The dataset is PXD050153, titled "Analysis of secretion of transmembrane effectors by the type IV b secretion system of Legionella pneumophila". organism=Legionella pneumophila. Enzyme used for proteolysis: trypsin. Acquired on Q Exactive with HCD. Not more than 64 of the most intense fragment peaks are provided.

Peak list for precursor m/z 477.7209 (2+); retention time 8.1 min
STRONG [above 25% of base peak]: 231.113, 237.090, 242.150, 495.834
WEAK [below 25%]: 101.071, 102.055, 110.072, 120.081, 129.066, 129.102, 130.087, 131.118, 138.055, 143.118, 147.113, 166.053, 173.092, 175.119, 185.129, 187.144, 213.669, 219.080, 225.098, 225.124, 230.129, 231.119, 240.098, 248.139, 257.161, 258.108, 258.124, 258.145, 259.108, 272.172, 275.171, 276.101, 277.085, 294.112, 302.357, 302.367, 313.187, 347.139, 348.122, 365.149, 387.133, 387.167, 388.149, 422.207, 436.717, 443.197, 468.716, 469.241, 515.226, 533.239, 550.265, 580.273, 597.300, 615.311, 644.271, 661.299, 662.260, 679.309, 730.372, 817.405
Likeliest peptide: QFEQM(+15.99)QK (0.99)
Modifications: oxidation on M5
Molecular formula: C40H63N11O14S
Calculated monoisotopic mass: 953.4277 Da
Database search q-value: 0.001
Organism: Legionella pneumophila
Annotated peaks: 101.071 a1; 102.055 imm(E); 120.081 imm(F); 129.102 y1-H2O; 130.087 y1-NH3; 147.113 y1; 248.139 a2; 257.161 y2-H2O; 258.124 b2-H2O; 258.145 y2-NH3; 259.108 b2-NH3; 275.171 y2; 387.167 b3-H2O; 388.149 b3-NH3; 422.207 y3; 468.716 p-H2O^2; 515.226 b4-H2O; 533.239 b4; 550.265 y4; 615.311 y5-CH4SO; 661.299 y5-H2O; 662.260 b5-H2O; 679.309 y5